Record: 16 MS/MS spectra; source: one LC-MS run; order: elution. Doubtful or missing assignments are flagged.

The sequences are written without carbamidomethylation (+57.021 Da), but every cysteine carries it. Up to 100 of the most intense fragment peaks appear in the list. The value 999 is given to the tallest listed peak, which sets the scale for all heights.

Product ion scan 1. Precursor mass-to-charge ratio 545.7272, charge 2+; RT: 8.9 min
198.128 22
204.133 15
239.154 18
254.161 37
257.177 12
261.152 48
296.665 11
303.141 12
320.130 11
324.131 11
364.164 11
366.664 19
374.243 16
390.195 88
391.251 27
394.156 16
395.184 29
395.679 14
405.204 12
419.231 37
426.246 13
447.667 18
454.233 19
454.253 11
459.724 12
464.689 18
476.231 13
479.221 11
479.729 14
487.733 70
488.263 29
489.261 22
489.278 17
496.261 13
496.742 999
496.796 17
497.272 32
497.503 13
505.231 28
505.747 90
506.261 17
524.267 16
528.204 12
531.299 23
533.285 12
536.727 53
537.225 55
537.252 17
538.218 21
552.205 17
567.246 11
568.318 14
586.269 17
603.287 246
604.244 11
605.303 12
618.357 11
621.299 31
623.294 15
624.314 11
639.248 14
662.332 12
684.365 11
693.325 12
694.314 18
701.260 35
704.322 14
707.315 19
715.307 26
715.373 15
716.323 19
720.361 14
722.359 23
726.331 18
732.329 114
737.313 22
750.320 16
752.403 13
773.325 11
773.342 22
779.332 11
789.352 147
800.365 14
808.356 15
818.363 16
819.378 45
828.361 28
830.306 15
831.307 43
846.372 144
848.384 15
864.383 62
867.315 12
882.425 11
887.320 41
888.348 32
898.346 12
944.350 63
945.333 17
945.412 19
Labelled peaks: y2 204.133 | y3 261.152 | y4 390.195 | y5 505.231 | b3 419.231 | b5 701.260 | b6 830.306 | b7 887.320 | b8 944.350 | y7-H3PO4 737.313 | b2-NH3 239.154 | b4-H3PO4 488.263 | b5-H3PO4 603.287 | b6-H3PO4 732.329 | b6-H3PO4++ 366.664 | b7-H3PO4 789.352 | b7-H3PO4++ 395.184 | b8-H3PO4 846.372 | a3 391.251 | parent-H3PO4++ 496.742 | parent-H2O++ 536.727 | parent-NH3++ 537.225
Top candidate: RVYS[Phospho]DEGGK 0.95

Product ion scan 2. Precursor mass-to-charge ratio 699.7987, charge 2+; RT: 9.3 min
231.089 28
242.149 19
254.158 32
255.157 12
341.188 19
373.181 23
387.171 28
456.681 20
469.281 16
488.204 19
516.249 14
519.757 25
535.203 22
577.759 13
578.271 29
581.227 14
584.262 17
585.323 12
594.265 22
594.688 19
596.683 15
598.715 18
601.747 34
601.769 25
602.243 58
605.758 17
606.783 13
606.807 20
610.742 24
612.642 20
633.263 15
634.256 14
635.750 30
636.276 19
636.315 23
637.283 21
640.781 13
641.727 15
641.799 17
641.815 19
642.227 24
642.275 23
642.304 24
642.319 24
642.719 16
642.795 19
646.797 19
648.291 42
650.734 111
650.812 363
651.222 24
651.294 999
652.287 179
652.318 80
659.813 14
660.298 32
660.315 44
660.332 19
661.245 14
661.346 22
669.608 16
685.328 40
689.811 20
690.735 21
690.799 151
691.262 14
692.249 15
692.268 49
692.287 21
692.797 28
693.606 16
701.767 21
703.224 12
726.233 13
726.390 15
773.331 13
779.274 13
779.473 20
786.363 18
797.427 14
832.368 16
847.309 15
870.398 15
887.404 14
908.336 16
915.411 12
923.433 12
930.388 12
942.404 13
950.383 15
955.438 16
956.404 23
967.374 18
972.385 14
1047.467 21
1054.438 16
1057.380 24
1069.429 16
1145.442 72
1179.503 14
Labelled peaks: y5 648.291 | y10 1145.442 | b2 254.158 | b9 967.374 | y10-H3PO4 1047.467 | parent-H3PO4++ 650.812 | parent-H2O++ 690.799
Top candidate: RPGSVSS[Phospho]TDQER 0.40; alternatively RPGSVS[Phospho]STDQER 0.30; alternatively RPGS[Phospho]VSSTDQER 0.10
The site of the modification is ambiguous.

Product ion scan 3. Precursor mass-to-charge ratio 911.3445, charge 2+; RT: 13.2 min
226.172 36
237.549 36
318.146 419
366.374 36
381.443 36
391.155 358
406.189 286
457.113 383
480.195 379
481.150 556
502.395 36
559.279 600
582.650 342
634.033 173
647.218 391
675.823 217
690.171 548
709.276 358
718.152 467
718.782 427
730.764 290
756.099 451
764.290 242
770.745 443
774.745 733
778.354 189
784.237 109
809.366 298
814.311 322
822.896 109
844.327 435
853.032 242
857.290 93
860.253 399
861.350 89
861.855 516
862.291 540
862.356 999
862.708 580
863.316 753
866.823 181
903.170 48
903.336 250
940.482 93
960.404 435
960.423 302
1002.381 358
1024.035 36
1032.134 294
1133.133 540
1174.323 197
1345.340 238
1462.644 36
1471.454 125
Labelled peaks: y3 406.189 | y9 960.423 | b7 862.291 | b7-H3PO4 764.290 | b8-H3PO4 861.350 | parent-H3PO4++ 862.356
Top candidate: VES[Phospho]KGNS[Phospho]PPSSGEACR 0.60

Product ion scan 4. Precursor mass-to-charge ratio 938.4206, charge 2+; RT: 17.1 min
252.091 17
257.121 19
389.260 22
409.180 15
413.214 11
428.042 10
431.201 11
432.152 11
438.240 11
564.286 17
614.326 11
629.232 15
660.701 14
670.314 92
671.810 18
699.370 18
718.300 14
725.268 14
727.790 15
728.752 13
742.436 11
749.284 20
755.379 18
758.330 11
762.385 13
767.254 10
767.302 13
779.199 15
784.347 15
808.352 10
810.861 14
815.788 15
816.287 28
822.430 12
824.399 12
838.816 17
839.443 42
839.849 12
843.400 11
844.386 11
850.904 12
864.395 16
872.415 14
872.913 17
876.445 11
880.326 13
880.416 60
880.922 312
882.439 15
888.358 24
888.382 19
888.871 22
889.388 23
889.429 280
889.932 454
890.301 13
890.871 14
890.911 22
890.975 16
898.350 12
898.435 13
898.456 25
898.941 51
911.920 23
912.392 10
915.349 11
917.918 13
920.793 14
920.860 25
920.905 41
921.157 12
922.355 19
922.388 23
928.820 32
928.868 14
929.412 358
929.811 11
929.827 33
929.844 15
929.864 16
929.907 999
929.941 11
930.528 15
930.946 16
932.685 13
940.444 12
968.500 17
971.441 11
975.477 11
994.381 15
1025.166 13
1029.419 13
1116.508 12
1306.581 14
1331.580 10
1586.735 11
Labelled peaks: y8 843.400 | y9 971.441 | y10++ 564.286 | y12++ 670.314 | b2 257.121 | b6 749.284 | b7-NH3 888.358 | parent-H3PO4++ 889.429 | parent-H2O++ 929.412 | parent-NH3++ 929.907 | parent-H3PO4++ iso1 889.932
Top candidate: QQLS[Phospho]PDRQPQSSGPDR 0.90

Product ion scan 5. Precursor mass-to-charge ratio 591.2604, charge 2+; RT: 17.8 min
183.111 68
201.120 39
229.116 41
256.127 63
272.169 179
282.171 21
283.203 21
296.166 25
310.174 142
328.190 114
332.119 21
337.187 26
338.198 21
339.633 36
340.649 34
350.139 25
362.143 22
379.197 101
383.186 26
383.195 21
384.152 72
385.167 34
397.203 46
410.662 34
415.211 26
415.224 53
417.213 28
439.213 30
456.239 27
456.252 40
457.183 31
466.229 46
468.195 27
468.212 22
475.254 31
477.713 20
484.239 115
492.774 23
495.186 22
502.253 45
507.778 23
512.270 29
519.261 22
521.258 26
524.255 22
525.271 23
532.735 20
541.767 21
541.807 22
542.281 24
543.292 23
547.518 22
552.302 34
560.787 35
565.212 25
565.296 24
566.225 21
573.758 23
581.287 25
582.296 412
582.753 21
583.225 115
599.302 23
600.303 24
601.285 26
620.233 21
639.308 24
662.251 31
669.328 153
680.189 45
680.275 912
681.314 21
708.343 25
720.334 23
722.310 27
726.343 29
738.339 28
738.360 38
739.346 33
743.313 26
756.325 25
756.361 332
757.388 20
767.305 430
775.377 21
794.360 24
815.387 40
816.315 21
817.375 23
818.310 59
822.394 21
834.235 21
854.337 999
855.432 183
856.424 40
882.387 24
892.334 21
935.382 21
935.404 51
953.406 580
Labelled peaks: y2 272.169 | y5 583.225 | y6 680.275 | y7 767.305 | y7++ 384.152 | y8 854.337 | y9 953.406 | b2 229.116 | b3 328.190 | b4 415.224 | b5 502.253 | b6 599.302 | y5-H2O 565.212 | y6-H3PO4 582.296 | y7-H3PO4 669.328 | y8-H3PO4 756.361 | y9-H3PO4 855.432 | y9-H2O 935.404 | y9-H2O++ 468.195 | b3-H2O 310.174 | b4-H2O 397.203 | b5-H2O 484.239 | b6-H2O 581.287 | b9-H2O 892.334 | a2 201.120 | parent-H3PO4++ 542.281 | parent-NH3++ 582.753
Top candidate: EVVSSPGSS[Phospho]PR 0.85; alternatively EVVSSPGS[Phospho]SPR 0.10
The site of the modification is ambiguous.

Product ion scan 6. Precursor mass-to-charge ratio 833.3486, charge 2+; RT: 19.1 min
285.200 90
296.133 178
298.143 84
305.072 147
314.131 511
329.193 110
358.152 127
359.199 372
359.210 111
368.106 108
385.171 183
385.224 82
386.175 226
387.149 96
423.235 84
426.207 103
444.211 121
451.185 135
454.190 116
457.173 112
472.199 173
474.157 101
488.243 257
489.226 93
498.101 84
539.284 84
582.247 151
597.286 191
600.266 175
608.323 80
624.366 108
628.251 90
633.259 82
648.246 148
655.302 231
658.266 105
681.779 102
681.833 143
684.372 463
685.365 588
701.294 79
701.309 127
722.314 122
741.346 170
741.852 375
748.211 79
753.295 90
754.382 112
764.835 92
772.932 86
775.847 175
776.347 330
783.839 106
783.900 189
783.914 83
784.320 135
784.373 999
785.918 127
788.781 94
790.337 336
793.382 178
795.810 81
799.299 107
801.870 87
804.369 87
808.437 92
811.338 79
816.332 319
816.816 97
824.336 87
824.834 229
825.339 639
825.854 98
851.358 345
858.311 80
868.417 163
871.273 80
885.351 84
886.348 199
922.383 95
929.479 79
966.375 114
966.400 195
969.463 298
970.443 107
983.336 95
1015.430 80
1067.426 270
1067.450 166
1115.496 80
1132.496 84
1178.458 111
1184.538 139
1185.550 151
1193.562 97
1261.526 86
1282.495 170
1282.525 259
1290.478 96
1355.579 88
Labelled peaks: y8 808.437 | y11 1193.562 | y11++ 597.286 | y14++ 764.835 | b7 858.311 | y4-NH3 423.235 | parent-H3PO4++ 784.373 | parent-NH3++ 824.834
Top candidate: HS[Phospho]PAPQCPSPSPPAR 0.60

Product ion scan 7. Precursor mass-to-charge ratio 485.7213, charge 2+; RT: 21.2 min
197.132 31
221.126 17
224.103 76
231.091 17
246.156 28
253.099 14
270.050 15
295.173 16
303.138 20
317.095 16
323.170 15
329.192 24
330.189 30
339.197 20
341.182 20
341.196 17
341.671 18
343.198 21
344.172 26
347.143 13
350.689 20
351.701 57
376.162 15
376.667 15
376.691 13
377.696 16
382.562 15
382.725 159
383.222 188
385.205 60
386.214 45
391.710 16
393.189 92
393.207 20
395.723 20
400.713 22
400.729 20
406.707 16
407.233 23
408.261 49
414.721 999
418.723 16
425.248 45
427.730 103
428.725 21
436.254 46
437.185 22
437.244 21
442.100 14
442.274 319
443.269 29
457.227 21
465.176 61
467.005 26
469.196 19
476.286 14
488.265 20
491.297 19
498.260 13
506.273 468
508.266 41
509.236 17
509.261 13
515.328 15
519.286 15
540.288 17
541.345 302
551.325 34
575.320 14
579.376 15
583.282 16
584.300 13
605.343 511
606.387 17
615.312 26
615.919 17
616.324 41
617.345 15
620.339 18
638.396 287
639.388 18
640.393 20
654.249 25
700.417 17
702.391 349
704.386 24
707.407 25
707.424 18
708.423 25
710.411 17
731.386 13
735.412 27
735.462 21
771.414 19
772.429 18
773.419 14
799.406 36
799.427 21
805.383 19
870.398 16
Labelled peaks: y2 246.156 | y3 393.189 | y4 506.273 | y5 605.343 | y6 702.391 | y6++ 351.701 | b4 465.176 | y3-CH4SO 329.192 | y3-NH3 376.162 | y4-CH4SO 442.274 | y4-H2O 488.265 | y5-CH4SO 541.345 | y6-CH4SO 638.396 | y7-H3PO4 771.414 | y7-H3PO4++ 386.214
Top candidate: TS[Phospho]PVIM[Oxidation]AR 0.95

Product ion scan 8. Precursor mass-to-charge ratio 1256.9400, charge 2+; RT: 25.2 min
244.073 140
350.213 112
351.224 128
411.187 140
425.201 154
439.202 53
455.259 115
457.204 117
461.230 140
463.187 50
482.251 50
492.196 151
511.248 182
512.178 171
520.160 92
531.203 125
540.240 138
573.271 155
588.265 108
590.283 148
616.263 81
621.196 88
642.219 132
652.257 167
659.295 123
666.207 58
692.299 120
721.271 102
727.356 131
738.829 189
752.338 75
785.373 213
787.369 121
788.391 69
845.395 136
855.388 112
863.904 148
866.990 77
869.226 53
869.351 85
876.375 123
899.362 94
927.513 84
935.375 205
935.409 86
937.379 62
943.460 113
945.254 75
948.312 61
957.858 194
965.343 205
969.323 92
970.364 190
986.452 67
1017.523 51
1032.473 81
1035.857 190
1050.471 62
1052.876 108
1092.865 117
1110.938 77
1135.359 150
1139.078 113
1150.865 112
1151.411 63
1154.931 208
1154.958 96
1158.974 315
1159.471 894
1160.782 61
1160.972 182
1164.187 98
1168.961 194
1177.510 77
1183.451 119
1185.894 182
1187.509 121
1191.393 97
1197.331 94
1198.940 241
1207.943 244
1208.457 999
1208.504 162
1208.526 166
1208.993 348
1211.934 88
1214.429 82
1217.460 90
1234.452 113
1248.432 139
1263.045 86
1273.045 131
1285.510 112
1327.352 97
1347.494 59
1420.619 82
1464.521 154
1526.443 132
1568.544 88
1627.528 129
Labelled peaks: y4 461.230 | y5 590.283 | y18++ 1150.865 | b3 350.213 | b6 785.373 | y6-H3PO4 659.295 | y11-H3PO4 1234.452 | b11-H3PO4 1285.510 | parent-H3PO4++ 1207.943 | parent-NH3++ 1248.432
Top candidate: VLHCQFS[Phospho]DNSDDEES[Phospho]EGQEK 0.45; alternatively VLHCQFSDNS[Phospho]DDEES[Phospho]EGQEK 0.40; alternatively VLHCQFS[Phospho]DNS[Phospho]DDEESEGQEK 0.05
The site of the modification is ambiguous.

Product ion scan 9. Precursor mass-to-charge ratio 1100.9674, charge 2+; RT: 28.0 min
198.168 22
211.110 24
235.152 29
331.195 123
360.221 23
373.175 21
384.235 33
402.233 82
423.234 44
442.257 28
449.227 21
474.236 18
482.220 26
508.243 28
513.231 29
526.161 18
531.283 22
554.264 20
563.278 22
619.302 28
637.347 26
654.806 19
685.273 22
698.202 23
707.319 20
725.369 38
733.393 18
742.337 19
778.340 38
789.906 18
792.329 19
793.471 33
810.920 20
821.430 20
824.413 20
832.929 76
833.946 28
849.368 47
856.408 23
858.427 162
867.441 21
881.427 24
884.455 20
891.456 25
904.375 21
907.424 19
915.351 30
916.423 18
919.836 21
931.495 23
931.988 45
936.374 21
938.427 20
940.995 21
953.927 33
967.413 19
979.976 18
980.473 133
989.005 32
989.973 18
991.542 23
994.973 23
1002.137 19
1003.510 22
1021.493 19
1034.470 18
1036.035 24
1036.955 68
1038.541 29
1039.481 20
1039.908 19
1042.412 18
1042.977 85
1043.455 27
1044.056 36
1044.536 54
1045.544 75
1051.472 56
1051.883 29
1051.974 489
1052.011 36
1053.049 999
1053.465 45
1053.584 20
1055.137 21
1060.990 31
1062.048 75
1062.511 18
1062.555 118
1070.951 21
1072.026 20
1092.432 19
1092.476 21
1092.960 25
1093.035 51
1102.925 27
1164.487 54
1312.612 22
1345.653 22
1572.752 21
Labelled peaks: y3 331.195 | y4 402.233 | y5 531.283 | y7 778.340 | y8 849.368 | y10 1164.487 | y19++ 1036.955 | b4 384.235 | b15++ 792.329 | y18-H3PO4++ 938.427 | b7-H2O 637.347 | b8-NH3 725.369 | b12-H3PO4++ 563.278 | parent-H3PO4++ 1051.974 | parent-NH3++ 1092.476
Top candidate: AGVRPSSSGS[Phospho]AWEACSEAPSK 0.50; alternatively AGVRPSSS[Phospho]GSAWEACSEAPSK 0.20; alternatively AGVRPSS[Phospho]SGSAWEACSEAPSK 0.20; alternatively AGVRPS[Phospho]SSGSAWEACSEAPSK 0.10
The site of the modification is ambiguous.

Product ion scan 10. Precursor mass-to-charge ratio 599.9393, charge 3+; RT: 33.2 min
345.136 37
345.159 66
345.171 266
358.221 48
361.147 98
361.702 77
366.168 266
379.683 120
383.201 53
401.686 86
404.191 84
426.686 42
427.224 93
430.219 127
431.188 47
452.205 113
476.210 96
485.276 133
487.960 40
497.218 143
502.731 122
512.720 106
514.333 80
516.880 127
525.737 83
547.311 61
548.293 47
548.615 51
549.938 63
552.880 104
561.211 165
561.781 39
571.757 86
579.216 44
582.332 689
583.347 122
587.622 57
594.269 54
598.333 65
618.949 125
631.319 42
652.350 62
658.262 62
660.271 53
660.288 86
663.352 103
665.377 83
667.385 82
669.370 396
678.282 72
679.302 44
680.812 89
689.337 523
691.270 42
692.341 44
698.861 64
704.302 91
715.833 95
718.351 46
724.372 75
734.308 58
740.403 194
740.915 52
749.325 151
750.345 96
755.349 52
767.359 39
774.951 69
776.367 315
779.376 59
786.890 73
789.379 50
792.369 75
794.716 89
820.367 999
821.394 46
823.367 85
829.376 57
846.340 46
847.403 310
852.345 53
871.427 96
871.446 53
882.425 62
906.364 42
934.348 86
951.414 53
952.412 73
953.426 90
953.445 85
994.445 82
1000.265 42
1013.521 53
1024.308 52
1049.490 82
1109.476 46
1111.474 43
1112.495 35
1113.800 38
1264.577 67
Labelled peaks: y5 689.337 | y5++ 345.171 | y7 847.403 | b9 951.414 | b9++ 476.210 | b11 1109.476 | y7-H2O 829.376 | y10-H3PO4++ 548.293 | y14-H2O++ 789.379 | parent-NH3+++ 594.269
Top candidate: DSMALSKM[Oxidation]AGTS[Phospho]VYLK 0.20; alternatively DSM[Oxidation]ALSKMAGTSVY[Phospho]LK 0.10
The site of the modification is ambiguous.

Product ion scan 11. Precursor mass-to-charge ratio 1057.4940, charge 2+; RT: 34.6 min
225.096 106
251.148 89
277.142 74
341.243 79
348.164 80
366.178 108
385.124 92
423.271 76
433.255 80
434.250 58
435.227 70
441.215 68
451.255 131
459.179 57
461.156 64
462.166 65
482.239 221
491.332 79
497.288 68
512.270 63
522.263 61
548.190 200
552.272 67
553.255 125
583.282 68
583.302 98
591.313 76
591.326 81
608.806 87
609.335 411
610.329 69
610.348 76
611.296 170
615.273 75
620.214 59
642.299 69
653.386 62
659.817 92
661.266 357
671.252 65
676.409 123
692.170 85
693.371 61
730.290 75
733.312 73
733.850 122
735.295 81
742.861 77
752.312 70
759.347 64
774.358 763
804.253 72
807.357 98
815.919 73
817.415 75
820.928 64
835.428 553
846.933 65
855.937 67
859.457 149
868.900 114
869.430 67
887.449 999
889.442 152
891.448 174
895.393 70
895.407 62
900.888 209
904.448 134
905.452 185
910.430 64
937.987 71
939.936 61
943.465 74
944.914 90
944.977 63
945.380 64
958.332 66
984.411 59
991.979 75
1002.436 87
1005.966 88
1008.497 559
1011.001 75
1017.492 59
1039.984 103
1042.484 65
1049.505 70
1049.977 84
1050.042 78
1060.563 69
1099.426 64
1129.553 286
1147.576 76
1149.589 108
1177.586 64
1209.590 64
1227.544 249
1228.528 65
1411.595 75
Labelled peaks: y5 609.335 | y7 835.428 | y8 1002.436 | y10 1227.544 | y14++ 900.888 | b5 611.296 | b6 774.358 | b7 887.449 | y5-H2O 591.326 | y7-H2O 817.415 | y8-H3PO4 904.448 | y8-H2O 984.411 | y10-H3PO4 1129.553 | y15-H3PO4++ 895.407 | b4-H2O 433.255 | b7-H2O 869.430 | a5 583.302 | parent-H3PO4++ 1008.497 | internal DLH 366.178 | internal SHCY 548.190
Top candidate: LISHCYIPQS[Phospho]PEPDLHK 0.99

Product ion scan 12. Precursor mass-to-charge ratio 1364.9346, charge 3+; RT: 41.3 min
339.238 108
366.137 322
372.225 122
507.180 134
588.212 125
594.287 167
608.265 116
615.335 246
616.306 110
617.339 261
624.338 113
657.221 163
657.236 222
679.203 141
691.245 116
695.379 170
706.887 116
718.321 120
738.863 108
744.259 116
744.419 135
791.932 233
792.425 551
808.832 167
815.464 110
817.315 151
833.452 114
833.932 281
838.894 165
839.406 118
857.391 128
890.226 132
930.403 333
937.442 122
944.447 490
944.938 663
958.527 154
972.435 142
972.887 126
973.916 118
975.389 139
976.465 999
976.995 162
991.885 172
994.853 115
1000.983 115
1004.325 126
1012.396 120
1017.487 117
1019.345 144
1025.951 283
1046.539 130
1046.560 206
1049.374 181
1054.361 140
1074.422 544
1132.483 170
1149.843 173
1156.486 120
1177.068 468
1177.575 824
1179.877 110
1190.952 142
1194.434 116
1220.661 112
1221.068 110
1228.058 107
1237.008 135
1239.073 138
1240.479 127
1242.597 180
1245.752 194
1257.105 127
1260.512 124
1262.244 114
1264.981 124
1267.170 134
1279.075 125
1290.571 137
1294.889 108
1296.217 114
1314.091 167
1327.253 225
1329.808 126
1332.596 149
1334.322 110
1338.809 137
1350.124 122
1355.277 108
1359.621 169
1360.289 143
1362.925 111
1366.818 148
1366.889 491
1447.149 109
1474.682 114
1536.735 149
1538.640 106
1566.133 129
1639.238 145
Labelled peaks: y5 615.335 | y6++ 372.225 | y8 958.527 | y17++ 944.447 | y18++ 1000.983 | y22++ 1177.068 | b5 588.212 | b7 817.315 | b8 930.403 | y22++ iso1 1177.575
Top candidate: DPSCQTQISDS[Phospho]PADASPPTGLPDAEDSEVSSQKPIEEK 0.35; alternatively DPSCQTQISDSPADAS[Phospho]PPTGLPDAEDSEVSSQKPIEEK 0.15; alternatively DPSCQTQIS[Phospho]DSPADASPPTGLPDAEDSEVSSQKPIEEK 0.10
The site of the modification is ambiguous.

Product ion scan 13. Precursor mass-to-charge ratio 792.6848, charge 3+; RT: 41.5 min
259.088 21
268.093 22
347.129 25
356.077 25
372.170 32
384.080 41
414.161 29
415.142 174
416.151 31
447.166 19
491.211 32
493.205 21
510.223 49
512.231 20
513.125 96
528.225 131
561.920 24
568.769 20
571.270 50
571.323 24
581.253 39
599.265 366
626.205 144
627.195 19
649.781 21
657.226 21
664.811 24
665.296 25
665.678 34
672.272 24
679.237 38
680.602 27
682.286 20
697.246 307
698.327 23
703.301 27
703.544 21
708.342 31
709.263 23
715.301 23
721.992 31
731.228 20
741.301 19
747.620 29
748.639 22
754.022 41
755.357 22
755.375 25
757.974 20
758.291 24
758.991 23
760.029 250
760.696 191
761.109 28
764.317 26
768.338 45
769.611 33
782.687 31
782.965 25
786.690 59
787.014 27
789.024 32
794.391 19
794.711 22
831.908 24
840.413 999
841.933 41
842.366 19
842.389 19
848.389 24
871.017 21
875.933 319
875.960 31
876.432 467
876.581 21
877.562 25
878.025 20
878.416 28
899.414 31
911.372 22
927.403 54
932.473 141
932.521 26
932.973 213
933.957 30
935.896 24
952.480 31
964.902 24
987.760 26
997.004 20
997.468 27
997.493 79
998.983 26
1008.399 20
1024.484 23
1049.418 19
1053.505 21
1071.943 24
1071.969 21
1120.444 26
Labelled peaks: y14++ 840.413 | y15++ 875.933 | y16++ 932.473 | y17++ 997.004 | b3 384.080 | b4 513.125 | b5 626.205 | b6 697.246 | b12++ 649.781 | b13++ 698.327 | y14-NH3++ 831.908 | b4-H3PO4 415.142 | b5-H3PO4 528.225 | b6-H3PO4 599.265 | b6-H2O 679.237 | parent-H3PO4+++ 760.029 | parent-H2O+++ 786.690 | parent-NH3+++ 787.014 | y15++ iso1 876.432 | y16++ iso1 932.973
Top candidate: S[Phospho]SEELAPPRPPGPCSFQHFR 0.50; alternatively SS[Phospho]EELAPPRPPGPCSFQHFR 0.40
The site of the modification is ambiguous.

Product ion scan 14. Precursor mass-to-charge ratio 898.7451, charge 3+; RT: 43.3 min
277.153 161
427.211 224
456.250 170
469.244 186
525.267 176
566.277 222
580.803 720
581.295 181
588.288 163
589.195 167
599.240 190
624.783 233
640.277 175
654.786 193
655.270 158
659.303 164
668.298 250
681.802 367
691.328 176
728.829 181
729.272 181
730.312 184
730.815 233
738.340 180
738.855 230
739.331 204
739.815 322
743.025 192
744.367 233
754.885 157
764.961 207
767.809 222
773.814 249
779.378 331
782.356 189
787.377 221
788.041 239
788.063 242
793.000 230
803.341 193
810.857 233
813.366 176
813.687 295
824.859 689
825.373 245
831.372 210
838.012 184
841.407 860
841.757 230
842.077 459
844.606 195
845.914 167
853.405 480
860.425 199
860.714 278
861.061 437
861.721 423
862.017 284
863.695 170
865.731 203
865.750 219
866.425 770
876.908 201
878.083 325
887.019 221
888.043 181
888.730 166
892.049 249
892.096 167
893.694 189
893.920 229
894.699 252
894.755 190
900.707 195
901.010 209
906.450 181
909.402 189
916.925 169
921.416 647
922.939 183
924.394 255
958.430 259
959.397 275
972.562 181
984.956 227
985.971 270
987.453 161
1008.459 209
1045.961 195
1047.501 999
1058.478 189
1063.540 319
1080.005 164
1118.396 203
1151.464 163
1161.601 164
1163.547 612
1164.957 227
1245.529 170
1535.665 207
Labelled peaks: y5 659.303 | y7 853.405 | y7++ 427.211 | y9 1063.540 | y10++ 580.803 | b14++ 739.331 | b18++ 921.416 | y6-H2O 738.340 | b14-H2O++ 730.312 | b14-NH3++ 730.815 | b21-NH3++ 1058.478
Top candidate: S[Phospho]PGQPSSLRSDDGLGPPLPPPEEER 0.40; alternatively SPGQPS[Phospho]SLRSDDGLGPPLPPPEEER 0.10
The site of the modification is ambiguous.

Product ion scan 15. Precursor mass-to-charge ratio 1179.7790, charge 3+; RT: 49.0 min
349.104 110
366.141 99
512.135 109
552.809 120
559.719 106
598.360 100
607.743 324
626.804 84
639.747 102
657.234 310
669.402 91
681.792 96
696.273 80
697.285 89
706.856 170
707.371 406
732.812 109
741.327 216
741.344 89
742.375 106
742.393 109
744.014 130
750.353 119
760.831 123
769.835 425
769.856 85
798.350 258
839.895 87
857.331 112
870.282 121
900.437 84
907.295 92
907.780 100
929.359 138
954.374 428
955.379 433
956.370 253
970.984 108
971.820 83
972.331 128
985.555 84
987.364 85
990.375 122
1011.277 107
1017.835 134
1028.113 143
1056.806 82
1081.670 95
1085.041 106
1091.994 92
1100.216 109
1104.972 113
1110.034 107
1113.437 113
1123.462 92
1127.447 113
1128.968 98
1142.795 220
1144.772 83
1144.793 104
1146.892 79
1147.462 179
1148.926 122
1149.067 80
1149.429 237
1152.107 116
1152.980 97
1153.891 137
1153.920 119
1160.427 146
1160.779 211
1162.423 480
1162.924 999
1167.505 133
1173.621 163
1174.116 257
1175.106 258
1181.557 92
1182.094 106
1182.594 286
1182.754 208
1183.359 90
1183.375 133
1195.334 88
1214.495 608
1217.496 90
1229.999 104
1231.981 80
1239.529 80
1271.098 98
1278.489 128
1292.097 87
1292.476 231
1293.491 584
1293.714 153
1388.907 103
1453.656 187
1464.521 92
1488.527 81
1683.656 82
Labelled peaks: y5 697.285 | y6 857.331 | y7 954.374 | y9 1214.495 | y9++ 607.743 | y12++ 741.327 | y13++ 769.835 | y14++ 798.350 | b4 512.135 | b16++ 907.295 | b17++ 971.820 | b22++ 1162.423 | b24++ 1292.476 | y12-NH3++ 732.812 | y13-H2O++ 760.831 | b22-H3PO4++ 1113.437 | b22-NH3++ 1153.920 | parent-NH3+++ 1174.116 | y7 iso1 955.379 | b22++ iso1 1162.924
Top candidate: DQTS[Phospho]PSHGEGCDFGEEEGGPGLPYPCQFCDK 0.80; alternatively DQT[Phospho]SPSHGEGCDFGEEEGGPGLPYPCQFCDK 0.05
The site of the modification is ambiguous.

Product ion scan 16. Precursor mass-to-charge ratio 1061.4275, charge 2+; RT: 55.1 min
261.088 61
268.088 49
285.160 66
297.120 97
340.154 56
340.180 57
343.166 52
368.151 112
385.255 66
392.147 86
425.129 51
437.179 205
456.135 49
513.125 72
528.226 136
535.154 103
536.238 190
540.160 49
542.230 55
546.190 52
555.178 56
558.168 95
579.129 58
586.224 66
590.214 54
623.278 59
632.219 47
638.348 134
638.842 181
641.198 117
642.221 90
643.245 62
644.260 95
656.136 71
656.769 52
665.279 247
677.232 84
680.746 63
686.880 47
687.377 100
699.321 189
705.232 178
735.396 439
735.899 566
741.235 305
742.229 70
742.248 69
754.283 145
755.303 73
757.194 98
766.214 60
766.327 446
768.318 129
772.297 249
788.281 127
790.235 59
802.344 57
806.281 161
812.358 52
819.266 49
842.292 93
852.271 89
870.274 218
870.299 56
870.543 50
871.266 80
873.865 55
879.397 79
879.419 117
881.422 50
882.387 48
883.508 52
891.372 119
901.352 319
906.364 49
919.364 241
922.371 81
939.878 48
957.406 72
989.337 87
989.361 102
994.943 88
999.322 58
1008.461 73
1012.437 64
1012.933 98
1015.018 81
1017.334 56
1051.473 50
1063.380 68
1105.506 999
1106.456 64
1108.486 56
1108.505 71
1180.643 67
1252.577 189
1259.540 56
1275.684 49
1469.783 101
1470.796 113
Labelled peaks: y4 536.238 | y5 665.279 | y6 766.327 | y7 879.419 | y8 1008.461 | y9 1105.506 | y10 1252.577 | b6 741.235 | b7 870.274 | b8 1017.334 | b5-H3PO4 528.226 | b7-H3PO4 772.297 | b7-H2O 852.271 | b8-H3PO4 919.364 | b8-H2O 999.322 | parent-H3PO4++ 1012.437 | internal DEF 392.147 | internal TDS[Phospho]E 513.125 | internal PEITEE 699.321 | parent-H3PO4++ iso1 1012.933
Top candidate: LTDS[Phospho]EDEFPEITEEMEK 0.80; alternatively LT[Phospho]DSEDEFPEITEEMEK 0.20
The site of the modification is ambiguous.

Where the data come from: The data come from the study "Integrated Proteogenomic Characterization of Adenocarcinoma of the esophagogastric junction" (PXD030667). Species: Homo sapiens. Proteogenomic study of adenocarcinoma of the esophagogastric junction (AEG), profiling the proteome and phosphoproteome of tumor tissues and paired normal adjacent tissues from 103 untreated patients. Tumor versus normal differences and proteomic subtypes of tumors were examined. Digestion enzyme: trypsin. These spectra were measured on autoflex.